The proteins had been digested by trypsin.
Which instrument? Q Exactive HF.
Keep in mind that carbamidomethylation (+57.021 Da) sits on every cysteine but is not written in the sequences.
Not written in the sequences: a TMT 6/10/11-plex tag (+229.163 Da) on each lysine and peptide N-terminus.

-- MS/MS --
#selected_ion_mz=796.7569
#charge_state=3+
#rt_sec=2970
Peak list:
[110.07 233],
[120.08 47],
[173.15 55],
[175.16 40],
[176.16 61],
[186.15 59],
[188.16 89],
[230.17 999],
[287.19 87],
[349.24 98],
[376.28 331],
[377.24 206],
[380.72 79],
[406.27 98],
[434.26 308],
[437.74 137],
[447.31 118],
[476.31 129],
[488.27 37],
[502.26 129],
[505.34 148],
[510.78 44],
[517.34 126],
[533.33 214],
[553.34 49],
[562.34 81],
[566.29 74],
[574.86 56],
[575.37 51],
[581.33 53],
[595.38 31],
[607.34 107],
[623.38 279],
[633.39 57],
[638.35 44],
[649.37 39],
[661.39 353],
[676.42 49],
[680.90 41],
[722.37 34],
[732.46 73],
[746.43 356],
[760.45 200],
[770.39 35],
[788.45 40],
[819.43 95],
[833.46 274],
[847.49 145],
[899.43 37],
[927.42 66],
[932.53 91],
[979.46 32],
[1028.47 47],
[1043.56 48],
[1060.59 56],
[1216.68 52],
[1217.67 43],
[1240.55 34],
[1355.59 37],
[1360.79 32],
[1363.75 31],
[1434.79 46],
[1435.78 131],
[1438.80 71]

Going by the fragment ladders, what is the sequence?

The precursor, m/z 796.7569 with charge state 3+, has neutral mass 2387.249 Da.

For the y series, read from the C-terminus and start from water plus a proton (19.018):
y1 376.28: +357.26 = K(+229.16)
y2 447.31: +71.03 = A
y3 575.37: +128.06 = Q
y4 676.42: +101.05 = T
y ion 1360.79: +684.37 = a stretch of undetermined residues
What remains between the final y ion and the whole peptide (MH+)? 1027.47 = a stretch of undetermined residues

The b ladder begins at 1.007 (a proton) and is read from the N-terminus:
b1 287.19: +286.18 = G with the terminal +229.16
b2 434.26: +147.07 = F
b3 581.33: +147.07 = F
b4 638.35: +57.02 = G
b6 927.42: +289.07 = a gap consistent with C(+57.02) + E
b7 1028.47: +101.05 = T
b9 1240.55: +212.08 = a gap consistent with D + P
b10 1355.59: +115.04 = D

b 1355.59 plus y 676.42 differs from the neutral mass plus two protons by 357.25 = K(+229.16)

Partial sequence: GFFG[gap 289.07]T[gap 212.08]DKTQAK.

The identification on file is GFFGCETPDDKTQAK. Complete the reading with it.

- C[+57.0215]E: calculated 289.073, observed 289.07
- PD: calculated 212.080, observed 212.08
The whole peptide comes to 2387.240 Da, against 2387.249 measured.

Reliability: 99%
Peak annotations: 230.17 [intact tag] | 376.28 [y1+] | 434.26 [b2+] | 517.34 [y5++] | 447.31 [y2+] | 406.27 [a2+] | 287.19 [b1+] | 927.42 [b6+] | 574.86 [y6++] | 581.33 [b3+] | 575.37 [y3+] | 676.42 [y4+] | 553.34 [a3+] | 1028.47 [b7+] | 120.08 [F immonium] | 638.35 [b4+] | 680.90 [y8++] | 1355.59 [b10+] | 899.43 [a6+] | 1240.55 [b9+] | 1360.79 [y8+]